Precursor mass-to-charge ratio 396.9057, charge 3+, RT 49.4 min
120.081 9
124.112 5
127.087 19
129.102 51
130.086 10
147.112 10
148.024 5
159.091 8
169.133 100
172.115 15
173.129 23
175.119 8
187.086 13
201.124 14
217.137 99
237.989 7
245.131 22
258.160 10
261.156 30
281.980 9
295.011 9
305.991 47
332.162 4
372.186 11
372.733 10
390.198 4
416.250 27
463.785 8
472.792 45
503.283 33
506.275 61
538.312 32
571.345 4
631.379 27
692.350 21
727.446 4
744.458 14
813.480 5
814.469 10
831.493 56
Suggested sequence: LMLSLKLENK
Confidence: 99%
Chemical formula: C53H97N13O15S; Precursor mass error: +0.4 ppm; Intensity explained: 61%; Bonds covered: 9 of 9; Organism: Homo sapiens; Precursor neutral mass: 1187.695 Da; Residues the ladder does not order: none
Ions assigned:
y1	147.112
y2	261.156
y3	390.198
y4	503.283
y5	631.379
y6	744.458
y6^2+	372.733
y7	831.493
y7^2+	416.250
y8^2+	472.792
y9^2+	538.312
b2	245.131
y1-H2O	129.102
y1-NH3	130.086
y3-H2O	372.186
y7-H2O	813.480
y7-NH3	814.469
y8-H2O^2+	463.785
a2	217.137
internal LS-CO	173.129
internal LS	201.124
internal MLS	332.162

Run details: Organism of origin: Homo sapiens. Protease used: trypsin. Precursor fragmentation: HCD.